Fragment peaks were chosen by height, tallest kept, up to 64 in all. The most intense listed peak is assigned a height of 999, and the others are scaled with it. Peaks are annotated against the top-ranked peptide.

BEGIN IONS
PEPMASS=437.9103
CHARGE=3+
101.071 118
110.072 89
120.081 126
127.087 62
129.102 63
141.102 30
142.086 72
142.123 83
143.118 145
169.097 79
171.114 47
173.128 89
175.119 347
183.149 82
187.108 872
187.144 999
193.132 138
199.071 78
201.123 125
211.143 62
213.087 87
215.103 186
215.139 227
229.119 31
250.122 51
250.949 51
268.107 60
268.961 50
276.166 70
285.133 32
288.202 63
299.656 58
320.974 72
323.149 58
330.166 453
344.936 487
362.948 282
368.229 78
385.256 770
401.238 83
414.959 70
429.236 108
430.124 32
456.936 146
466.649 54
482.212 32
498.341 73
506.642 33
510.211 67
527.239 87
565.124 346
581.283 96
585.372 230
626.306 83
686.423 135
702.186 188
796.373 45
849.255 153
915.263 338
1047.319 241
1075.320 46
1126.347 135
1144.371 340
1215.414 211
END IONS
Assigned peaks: 175.119 -> y1 +R, 288.202 -> y2 +I, 385.256 -> y3 +P, 193.132 -> y3 2+, 498.341 -> y4 +L, 585.372 -> y5 +S, 686.423 -> y6 +T, 323.149 -> b3 +QGH, 527.239 -> b5 +GF, 626.306 -> b6 +V, 368.229 -> y3-NH3, 510.211 -> b5-NH3, 796.373 -> b8-H2O, 101.071 -> a1, 401.238 -> VTSL internal, 110.072 -> H immonium, 120.081 -> F immonium
Proposed peptides: {"QGHGFVTSLPIR": 0.99}
Elemental formula: C59H94N18O16; Calculated monoisotopic mass: 1310.7095 Da; Explained intensity: 25%; Backbone bonds with an ion: 8 of 11; From protein: 2-succinylbenzoate-CoA ligase (BJF96_g4599, A0A2J8DQP6); Protein's organism: Verticillium dahliae; Precursor neutral mass: 1310.709 Da; Stretches of unproven order: Q1-H3, G4-F5

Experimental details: Sample species: Verticillium dahliae JR2. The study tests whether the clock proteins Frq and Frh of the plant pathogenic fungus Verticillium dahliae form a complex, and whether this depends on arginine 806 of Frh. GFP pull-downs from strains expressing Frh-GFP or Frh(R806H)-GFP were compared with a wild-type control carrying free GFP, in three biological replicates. Sample conditions: strain: JR2; material: mycelium; medium: simulated xylem medium; time: 2 days; extract: GFP pull-down eluate. The enzyme used for digestion was trypsin. The instrument in this experiment was Q Exactive HF. Fragment peaks have been charge-reduced to 1+ wherever their charge could be determined.